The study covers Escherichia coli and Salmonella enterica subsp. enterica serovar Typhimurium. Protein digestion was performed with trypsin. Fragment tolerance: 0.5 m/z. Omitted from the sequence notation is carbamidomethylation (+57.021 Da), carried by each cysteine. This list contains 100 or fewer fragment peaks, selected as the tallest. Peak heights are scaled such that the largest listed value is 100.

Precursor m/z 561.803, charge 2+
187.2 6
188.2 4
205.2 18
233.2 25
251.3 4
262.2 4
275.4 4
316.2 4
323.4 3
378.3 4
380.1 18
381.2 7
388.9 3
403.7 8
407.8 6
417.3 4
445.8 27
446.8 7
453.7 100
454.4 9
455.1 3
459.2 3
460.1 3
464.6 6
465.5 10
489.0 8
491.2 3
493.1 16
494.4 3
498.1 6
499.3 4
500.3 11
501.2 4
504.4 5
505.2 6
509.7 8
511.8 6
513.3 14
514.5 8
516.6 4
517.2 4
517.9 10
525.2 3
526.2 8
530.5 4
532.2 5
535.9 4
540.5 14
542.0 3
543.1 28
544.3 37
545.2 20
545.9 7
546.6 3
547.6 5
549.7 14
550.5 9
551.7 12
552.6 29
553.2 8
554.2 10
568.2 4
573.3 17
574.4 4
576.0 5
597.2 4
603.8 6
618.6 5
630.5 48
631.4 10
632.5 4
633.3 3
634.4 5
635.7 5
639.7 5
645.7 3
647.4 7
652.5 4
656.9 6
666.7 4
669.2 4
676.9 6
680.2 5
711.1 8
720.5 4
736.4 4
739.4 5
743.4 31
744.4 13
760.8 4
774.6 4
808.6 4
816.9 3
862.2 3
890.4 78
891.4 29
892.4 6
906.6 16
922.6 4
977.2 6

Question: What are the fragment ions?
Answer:
  573.3 y6
  630.5 y7 +G
  743.4 y8 +I
  890.4 y9 +F
  445.8 y9 2+
  233.2 b2 +TM
  380.1 b3 +F
  493.1 b4 +I
  720.5 b7 +GGL
  532.2 b5-H2O
  205.2 a2
  552.6 prec-H2O 2+
  574.4 y6 M+1
  631.4 y7 M+1
  744.4 y8 M+1
  891.4 y9 M+1

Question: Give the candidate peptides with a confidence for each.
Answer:
  TMFIGGLQGAK (99%)

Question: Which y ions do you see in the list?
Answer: y6, y7, y8 and y9.